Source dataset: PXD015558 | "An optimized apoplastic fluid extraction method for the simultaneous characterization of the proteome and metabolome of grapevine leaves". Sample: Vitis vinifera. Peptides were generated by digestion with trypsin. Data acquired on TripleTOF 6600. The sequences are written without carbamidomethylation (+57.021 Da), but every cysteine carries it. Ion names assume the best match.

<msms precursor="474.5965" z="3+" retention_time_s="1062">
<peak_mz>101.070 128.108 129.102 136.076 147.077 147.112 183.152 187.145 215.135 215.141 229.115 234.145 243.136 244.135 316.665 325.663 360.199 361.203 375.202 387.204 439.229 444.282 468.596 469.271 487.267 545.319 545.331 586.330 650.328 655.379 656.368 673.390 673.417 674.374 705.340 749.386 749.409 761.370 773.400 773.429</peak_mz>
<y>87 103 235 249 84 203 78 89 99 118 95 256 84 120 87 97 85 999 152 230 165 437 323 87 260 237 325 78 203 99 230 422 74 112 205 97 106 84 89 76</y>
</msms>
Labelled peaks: y1 +K at 147.112, y2 +S at 234.145, y4 +PI at 444.282, y5 +T at 545.331, y6 +Q at 673.390, b4 at 487.267, b4^2+ at 244.135, b5 +Y at 650.328, b5^2+ at 325.663, b6 +V at 749.386, b6^2+ at 375.202, b7^2+ +Q at 439.229, y1-18 at 129.102, y6-18 at 655.379, y6-17 at 656.368, b5-18^2+ at 316.665, p-18^3+ at 468.596, immonium Q at 101.070, immonium Y at 136.076
Leading candidate: RKSDYVQTPISK, 99%
Modified residues: none; Molecular formula: C62H104N18O20; Theoretical neutral mass: 1420.7674 Da; Intensity explained: 56%; Backbone bonds with an ion: 7 of 11; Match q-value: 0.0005; Measured neutral mass: 1420.768 Da